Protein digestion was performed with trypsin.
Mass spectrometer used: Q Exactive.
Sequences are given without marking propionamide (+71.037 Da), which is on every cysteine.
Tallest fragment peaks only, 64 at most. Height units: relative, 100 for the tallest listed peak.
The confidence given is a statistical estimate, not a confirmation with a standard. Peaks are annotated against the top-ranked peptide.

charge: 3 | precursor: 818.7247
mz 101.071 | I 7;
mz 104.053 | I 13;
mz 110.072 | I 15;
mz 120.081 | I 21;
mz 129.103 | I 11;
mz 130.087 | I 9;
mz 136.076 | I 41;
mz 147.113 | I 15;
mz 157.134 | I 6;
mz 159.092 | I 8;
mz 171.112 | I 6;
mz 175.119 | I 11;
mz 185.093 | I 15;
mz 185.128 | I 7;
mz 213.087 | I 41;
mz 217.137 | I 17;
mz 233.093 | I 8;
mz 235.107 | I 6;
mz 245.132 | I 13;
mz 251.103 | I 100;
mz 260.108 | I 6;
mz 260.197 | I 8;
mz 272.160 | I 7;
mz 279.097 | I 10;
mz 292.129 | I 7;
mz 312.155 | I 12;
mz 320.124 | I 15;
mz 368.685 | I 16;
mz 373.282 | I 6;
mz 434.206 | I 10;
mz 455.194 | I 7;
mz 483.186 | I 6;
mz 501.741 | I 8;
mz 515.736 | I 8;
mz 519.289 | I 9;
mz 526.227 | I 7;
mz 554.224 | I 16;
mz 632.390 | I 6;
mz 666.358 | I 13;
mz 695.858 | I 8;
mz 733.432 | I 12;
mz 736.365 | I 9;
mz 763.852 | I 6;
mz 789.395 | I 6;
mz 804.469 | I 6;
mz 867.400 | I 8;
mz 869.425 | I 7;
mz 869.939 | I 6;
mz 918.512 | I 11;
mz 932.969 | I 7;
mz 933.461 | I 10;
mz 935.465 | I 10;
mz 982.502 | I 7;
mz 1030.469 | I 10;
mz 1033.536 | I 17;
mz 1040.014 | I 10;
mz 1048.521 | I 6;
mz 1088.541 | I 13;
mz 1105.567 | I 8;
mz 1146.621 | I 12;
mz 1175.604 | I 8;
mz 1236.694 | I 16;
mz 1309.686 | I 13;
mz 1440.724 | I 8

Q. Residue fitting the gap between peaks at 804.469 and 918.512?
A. The residue matching the gap of 114.043 is asparagine (N), residue mass 114.043.

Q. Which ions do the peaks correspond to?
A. y1 +K (147.113), y2 +I (260.197), y3 +L (373.282), y6 +TMQ (733.432), y7 +A (804.469), y8 +N (918.512), y9 +D (1033.536), y10 +I (1146.621), y11 +Y (1309.686), y12 +M (1440.724), y13++ +H (789.395), y16++ +SLS (932.969), y17++ +V (982.502), y18++ +D (1040.014), y19++ +P (1088.541), b2 +DY (279.097), y1-H2O (129.103), y1-NH3 (130.087), a2 (251.103), internal-PD-CO (185.093), internal-PD (213.087), internal-MQ (260.108), internal-PDV (312.155), imm. Q (101.071), imm. M (104.053), imm. H (110.072), imm. Y (136.076)

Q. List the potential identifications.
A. DYPDVSLSHMYIDNATMQLIK
Estimated confidence: probable, 90%

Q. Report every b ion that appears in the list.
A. b2.

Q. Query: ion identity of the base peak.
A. m/z 251.103: a2, the first 2 residues (DY), charge 1+, minus CO.

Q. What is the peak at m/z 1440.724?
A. m/z 1440.724 is labelled y12, which refers to the last 12 residues (MYIDNATMQLIK), charge 1+.